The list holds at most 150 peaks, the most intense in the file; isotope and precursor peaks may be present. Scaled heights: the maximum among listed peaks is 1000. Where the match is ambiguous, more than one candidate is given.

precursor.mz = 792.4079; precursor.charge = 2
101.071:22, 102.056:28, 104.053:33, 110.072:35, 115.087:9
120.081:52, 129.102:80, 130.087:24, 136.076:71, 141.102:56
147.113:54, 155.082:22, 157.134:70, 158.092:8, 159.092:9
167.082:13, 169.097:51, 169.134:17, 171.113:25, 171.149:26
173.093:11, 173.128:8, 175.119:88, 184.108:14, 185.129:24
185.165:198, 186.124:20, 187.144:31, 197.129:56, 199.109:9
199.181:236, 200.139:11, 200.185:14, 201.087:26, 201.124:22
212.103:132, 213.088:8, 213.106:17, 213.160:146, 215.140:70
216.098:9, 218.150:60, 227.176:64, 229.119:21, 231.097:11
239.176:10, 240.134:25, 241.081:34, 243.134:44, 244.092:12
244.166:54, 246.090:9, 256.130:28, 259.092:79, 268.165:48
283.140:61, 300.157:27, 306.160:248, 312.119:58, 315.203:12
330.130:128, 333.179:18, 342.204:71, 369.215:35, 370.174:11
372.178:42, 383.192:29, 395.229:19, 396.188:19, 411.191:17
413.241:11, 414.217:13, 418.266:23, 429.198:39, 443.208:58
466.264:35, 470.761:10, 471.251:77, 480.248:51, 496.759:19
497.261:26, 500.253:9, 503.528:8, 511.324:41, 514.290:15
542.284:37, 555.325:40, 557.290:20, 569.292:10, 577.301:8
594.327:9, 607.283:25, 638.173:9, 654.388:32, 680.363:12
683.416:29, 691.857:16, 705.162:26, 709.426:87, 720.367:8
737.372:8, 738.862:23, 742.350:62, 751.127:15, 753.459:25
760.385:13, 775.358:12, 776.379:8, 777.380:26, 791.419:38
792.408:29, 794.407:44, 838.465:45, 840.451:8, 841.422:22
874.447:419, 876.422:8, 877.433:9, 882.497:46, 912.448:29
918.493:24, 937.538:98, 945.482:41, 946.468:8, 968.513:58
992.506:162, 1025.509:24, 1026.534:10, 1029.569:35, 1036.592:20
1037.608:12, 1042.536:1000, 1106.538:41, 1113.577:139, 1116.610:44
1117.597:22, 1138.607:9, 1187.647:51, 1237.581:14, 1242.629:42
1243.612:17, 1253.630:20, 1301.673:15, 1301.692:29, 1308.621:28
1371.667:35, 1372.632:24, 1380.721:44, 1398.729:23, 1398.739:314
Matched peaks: 102.056 [imm E], 104.053 [imm M], 141.102 [int(AP-CO)], 155.082 [int(PG)], 158.092 [y1-NH3], 169.097 [int(AP)], 171.113 [int(GL)], 173.093 [int(EA-CO)], 173.128 [int(LS-CO)], 175.119 [y1], 185.165 [a2], 201.087 [int(EA)], 201.124 [int(LS)], 213.160 [b2], 215.140 [int(IE-CO)], 231.097 [int(EE-CO)], 240.134 [int(APA)], 241.081 [int(EE-H2O)], 243.134 [int(IE)], 259.092 [int(EE)], 268.165 [int(PGL)], 306.160 [y2], 312.119 [int(EEA-H2O)], 330.130 [int(EEA)], 342.204 [b3], 372.178 [int(IEE)], 471.251 [b4], 514.290 [a5], 542.284 [b5], 557.290 [y11++], 569.292 [int(PGLSVD)], 607.283 [y5], 720.367 [y6], 792.408 [parent++], 874.447 [y8], 945.482 [y9], 1025.509 [y10-NH3], 1042.536 [y10], 1113.577 [y11], 1242.629 [y12], 1371.667 [y13]
Candidate sequences: {"VIEEAPAPGLSVDMR": "firm"}
Calculated monoisotopic mass: 1582.8025 Da
Matched intensity: 48%
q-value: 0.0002
Protein: 3-methylcrotonyl-CoA carboxylase, putative (Tb08.10K10.840, Q57YQ4)
Location: 248-262
Stretches of unproven order: V1-I2, P8-G9, S11-D13

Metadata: Source organism: Trypanosoma brucei. Recorded for this sample: material: cells; time: bloodstream form. Protease for the digest: trypsin. Spectra were acquired on Q Exactive. Note that fragments of known charge are reported as if singly charged.